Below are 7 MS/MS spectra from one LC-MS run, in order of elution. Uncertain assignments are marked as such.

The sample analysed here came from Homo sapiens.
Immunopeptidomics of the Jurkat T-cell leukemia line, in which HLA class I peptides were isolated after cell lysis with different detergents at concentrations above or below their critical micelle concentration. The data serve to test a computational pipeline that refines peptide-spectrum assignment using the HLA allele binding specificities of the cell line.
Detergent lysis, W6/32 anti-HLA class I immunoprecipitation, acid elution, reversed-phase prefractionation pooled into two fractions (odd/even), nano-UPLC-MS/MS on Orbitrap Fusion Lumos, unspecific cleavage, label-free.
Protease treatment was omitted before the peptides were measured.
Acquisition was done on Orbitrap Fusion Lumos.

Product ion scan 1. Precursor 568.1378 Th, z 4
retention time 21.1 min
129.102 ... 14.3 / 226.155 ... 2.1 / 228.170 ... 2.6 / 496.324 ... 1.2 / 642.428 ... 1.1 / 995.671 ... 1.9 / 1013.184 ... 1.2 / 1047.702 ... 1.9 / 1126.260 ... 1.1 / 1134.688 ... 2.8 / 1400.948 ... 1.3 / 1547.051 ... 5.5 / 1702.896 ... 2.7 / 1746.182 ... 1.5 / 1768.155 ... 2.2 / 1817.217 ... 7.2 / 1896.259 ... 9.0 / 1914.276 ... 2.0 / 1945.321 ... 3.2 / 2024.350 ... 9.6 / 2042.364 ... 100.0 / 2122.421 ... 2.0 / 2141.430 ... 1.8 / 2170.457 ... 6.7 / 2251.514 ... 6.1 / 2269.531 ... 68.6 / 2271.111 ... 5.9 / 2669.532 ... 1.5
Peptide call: VKPKAAKPKVVKPKKAAPKKK
Confidence: 0.90
Mass error: -1.3 ppm
Order not fixed by the main ion series: A6-K7, P8-V10, V11-K12, P13-K15, A16-K21
Ions assigned:
mz,ion
129.102,y1-H2O
226.155,KP internal
228.170,b2
496.324,PKAAK internal
642.428,y6
995.671,y9
1047.702,b10
1547.051,y14
1746.182,y16
1817.217,y17
1945.321,y18
2042.364,y19
2170.457,y20
2269.531,precursor

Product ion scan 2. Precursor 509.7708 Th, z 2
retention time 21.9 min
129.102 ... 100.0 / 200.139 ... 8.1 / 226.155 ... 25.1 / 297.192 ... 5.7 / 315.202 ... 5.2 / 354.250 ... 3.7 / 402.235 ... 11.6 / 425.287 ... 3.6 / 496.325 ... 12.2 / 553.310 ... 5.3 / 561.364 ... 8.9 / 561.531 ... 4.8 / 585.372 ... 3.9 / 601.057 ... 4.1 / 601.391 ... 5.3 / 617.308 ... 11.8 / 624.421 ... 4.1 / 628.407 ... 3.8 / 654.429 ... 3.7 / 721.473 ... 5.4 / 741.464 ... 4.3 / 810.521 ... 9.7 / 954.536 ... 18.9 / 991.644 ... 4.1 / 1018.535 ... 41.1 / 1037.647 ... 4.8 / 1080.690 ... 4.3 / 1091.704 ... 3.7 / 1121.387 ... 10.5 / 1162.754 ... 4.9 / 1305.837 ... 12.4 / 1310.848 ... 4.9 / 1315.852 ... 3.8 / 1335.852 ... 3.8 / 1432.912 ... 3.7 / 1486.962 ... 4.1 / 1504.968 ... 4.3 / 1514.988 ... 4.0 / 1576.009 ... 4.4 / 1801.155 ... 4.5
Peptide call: none found

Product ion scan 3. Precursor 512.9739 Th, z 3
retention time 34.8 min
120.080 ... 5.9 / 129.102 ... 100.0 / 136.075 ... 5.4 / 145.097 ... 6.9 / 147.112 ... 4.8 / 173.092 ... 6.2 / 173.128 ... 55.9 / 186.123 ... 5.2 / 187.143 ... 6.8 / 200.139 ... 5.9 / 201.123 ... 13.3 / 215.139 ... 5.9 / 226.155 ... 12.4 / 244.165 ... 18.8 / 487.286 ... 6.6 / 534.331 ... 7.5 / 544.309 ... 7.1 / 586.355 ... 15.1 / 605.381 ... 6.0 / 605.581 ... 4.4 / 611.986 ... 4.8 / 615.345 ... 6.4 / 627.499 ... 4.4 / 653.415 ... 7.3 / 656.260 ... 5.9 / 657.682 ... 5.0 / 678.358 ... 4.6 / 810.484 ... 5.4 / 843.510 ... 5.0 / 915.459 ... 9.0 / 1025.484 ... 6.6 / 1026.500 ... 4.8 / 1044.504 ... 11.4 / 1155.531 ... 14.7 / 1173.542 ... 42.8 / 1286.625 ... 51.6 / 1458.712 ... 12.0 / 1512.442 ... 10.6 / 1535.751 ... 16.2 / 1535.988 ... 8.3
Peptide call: no reliable match

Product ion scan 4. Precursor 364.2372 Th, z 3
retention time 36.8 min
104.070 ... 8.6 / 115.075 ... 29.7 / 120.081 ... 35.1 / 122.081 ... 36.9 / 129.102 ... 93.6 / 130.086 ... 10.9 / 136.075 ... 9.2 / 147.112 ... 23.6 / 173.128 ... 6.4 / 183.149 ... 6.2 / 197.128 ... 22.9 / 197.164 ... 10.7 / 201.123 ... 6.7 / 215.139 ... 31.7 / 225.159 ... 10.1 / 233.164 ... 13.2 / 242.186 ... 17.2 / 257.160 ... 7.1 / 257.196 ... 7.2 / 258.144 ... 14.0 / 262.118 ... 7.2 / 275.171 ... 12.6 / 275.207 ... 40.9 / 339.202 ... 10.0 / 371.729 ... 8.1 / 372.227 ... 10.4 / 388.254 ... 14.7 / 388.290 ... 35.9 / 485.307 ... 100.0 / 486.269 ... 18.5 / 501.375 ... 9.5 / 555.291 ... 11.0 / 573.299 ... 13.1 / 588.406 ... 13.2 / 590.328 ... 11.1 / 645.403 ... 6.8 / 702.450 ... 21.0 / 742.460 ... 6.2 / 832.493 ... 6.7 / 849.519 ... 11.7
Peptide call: not identified

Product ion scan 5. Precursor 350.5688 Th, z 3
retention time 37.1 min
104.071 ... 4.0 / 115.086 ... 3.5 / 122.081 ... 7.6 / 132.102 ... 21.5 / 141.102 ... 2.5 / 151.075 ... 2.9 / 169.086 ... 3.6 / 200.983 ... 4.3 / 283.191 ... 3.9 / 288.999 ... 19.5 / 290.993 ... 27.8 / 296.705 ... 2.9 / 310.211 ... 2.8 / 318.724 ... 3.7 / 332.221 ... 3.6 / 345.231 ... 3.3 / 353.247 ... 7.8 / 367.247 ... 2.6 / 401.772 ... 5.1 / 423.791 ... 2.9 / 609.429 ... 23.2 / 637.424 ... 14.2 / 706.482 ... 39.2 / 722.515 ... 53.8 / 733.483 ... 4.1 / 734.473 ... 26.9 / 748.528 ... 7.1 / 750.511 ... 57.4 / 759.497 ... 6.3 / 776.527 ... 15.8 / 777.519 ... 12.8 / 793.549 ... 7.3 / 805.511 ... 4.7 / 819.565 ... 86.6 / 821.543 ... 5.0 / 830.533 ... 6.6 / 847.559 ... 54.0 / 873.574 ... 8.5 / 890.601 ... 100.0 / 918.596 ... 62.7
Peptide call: RRKPVLPAL
Confidence: 0.75
Lower-ranked matches: something unlisted [0.25]
Ions assigned:
mz,ion
132.102,y1
310.211,b5-H2O 2+
367.247,b6-NH3 2+
609.429,a5
637.424,b5
722.515,a6
733.483,b6-NH3
750.511,b6
819.565,a7
830.533,b7-NH3
847.559,b7
890.601,a8
918.596,b8

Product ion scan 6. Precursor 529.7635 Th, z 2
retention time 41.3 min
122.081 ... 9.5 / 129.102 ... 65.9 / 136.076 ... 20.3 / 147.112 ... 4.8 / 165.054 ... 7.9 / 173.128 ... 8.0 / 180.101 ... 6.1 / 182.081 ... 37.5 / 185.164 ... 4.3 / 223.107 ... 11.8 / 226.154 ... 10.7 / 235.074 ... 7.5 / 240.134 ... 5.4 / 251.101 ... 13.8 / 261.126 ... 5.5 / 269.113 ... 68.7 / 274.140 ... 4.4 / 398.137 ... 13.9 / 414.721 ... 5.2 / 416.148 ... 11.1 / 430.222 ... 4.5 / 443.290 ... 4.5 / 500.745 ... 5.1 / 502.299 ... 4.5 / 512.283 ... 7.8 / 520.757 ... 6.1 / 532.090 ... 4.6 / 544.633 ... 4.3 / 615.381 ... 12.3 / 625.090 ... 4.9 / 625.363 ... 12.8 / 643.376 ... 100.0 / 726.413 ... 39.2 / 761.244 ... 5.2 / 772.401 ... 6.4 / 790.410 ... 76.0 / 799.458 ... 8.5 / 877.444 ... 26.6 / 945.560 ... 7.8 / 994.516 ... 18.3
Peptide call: unassigned

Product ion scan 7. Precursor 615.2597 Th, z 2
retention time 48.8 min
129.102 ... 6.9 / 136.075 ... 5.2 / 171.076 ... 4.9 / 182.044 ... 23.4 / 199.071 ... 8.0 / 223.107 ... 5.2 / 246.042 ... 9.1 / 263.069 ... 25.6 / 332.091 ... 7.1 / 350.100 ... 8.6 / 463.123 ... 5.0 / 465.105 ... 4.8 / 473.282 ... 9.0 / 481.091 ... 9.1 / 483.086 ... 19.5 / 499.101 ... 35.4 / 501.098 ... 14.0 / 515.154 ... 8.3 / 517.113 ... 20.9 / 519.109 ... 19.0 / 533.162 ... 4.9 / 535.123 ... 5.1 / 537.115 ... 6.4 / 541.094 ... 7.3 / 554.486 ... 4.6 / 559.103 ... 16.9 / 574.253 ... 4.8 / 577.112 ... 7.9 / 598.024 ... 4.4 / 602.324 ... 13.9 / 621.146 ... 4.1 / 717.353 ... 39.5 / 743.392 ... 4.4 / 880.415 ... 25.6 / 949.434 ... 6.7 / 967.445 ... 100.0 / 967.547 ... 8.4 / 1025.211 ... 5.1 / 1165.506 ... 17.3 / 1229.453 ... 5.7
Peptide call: DM[+15.9949]SYDEARNL
Confidence: 0.98
Mass error: +1.5 ppm
Order not fixed by the main ion series: D1-M2, A7-L10
Ions assigned:
mz,ion
136.075,imm Y
199.071,b2-CH4SO
263.069,b2
332.091,b3-H2O
350.100,b3
473.282,y4
602.324,y5
717.353,y6
880.415,y7
949.434,y8-H2O
967.445,y8